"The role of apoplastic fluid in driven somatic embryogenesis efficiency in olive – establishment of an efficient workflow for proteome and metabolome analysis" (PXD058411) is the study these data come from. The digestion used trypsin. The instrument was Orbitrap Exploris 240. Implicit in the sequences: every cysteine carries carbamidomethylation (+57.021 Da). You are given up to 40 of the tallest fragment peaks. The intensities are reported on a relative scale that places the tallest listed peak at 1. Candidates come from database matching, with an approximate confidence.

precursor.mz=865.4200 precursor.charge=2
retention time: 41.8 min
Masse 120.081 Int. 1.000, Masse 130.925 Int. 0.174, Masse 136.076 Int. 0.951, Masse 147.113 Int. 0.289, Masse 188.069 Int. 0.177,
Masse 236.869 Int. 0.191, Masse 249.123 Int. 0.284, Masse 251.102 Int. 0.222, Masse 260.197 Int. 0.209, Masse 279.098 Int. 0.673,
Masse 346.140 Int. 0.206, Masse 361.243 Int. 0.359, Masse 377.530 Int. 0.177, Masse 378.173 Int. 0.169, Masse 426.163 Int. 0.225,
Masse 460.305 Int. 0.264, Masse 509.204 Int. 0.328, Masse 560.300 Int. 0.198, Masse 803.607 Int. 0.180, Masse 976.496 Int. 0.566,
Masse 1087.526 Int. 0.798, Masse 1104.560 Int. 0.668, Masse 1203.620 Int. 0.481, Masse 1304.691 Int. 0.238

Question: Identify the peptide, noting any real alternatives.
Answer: YDFTVQNDGTEVTLK [99%]

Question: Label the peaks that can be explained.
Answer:
m/z 120.081: Imm-F
m/z 136.076: Imm-Y
m/z 147.113: y1
m/z 249.123: internal FT
m/z 251.102: a2
m/z 260.197: y2
m/z 279.098: b2
m/z 361.243: y3
m/z 426.163: b3
m/z 460.305: y4
m/z 509.204: b4-18
m/z 976.496: y9
m/z 1087.526: y10-17
m/z 1104.560: y10
m/z 1203.620: y11
m/z 1304.691: y12

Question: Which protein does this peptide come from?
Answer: Fasciclin-like arabinogalactan 1 (OLEA9_A015667, A0A8S0SSC1), residues 281 to 295.

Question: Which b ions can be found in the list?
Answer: b2 and b3.